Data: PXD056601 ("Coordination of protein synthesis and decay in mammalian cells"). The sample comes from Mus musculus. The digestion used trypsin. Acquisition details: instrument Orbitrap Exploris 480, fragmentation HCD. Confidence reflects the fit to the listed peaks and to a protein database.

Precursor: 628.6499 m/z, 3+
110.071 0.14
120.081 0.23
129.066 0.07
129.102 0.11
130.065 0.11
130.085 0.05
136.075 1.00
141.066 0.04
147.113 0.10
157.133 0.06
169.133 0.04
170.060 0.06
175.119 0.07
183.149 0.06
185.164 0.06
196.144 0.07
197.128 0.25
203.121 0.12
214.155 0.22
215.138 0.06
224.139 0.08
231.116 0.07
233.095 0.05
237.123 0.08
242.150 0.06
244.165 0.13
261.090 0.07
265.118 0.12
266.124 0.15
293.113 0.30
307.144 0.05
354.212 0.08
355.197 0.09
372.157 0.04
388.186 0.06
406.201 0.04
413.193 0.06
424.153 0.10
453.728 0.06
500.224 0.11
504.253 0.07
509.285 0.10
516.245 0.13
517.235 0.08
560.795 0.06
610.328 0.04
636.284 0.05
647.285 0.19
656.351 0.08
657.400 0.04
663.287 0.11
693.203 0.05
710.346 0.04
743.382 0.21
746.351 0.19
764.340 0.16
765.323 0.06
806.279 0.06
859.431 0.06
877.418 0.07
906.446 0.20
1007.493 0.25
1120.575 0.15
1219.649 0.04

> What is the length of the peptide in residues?
Residues: 15.

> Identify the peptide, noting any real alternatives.
QLYEMVLTYSFHQPK
Est. probability: 0.99

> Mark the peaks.
* 147.11 = y1
* 244.17 = y2
* 509.29 = y4
* 656.35 = y5
* 743.38 = y6
* 906.45 = y7
* 453.73 = y7^2
* 1007.49 = y8
* 504.25 = y8^2
* 1120.58 = y9
* 560.80 = y9^2
* 1219.65 = y10
* 610.33 = y10^2
* 242.15 = b2
* 129.10 = y1-H2O
* 130.09 = y1-NH3
* 354.21 = y3-H2O
* 355.20 = y3-NH3
* 224.14 = b2-H2O
* 388.19 = b3-NH3
* 516.25 = b4-H2O
* 517.24 = b4-NH3
* 647.29 = b5-H2O
* 746.35 = b6-H2O
* 859.43 = b7-H2O
* 214.16 = a2
* 197.13 = int. LT-H2O
* 203.12 = int. MV-CO
* 215.14 = int. LT
* 231.12 = int. MV
* 233.10 = int. EM-CO
* 237.12 = int. TY-CO
* 261.09 = int. EM
* 265.12 = int. TY
* 266.12 = int. HQ
* 293.11 = int. YE
* 413.19 = int. FHQ
* 424.15 = int. YEM
* 500.22 = int. SFHQ
* 110.07 = Imm-H
* 120.08 = Imm-F
* 136.08 = Imm-Y

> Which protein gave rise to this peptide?
Tripeptidyl-peptidase 2 (Tpp2, Q64514), residues 818 to 832.

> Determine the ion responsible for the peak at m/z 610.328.
The peak at m/z 610.328 is y10^2: the last 10 residues (VLTYSFHQPK), charge 2+.